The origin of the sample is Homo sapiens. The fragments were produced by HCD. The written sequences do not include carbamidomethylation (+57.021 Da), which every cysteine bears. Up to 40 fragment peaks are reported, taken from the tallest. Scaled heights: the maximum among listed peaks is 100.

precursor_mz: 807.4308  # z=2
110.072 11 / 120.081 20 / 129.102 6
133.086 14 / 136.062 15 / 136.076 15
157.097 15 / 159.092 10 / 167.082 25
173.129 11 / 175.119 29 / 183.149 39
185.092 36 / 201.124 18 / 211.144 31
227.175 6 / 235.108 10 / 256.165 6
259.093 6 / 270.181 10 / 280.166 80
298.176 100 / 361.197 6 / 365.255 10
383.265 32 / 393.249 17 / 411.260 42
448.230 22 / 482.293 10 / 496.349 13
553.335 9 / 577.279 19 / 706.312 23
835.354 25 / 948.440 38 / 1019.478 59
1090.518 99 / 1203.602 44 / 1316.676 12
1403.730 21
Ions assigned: 175.119: y1 +R, 361.197: y2 +W, 448.230: y3 +S, 577.279: y4 +E, 706.312: y5 +E, 835.354: y6 +E, 948.440: y7 +L, 1019.478: y8 +A, 1090.518: y9 +A, 1203.602: y10 +L, 1316.676: y11 +L, 1403.730: y12 +S, 211.144: b2 +LP, 298.176: b3 +S, 411.260: b4 +L, 280.166: b3-H2O, 393.249: b4-H2O, 183.149: a2, 270.181: a3, 383.265: a4, 157.097: internal PS-CO, 167.082: internal PS-H2O, 173.129: internal SL-CO, 185.092: internal PS, 201.124: internal SL, 227.175: internal LL, 256.165: internal LAA, 259.093: internal EE, 482.293: internal PSLLA, 553.335: internal PSLLAA, 159.092: imm. W
Leading candidate: LPSLLAALEEESWR
Assignment confidence: almost certain, 99%
Not ruled out: nothing close
Mods: none
Mass error: +0.6 ppm
Backbone bonds with an ion: 12 of 13
Taxon: Homo sapiens
Order taken from the database: L1-P2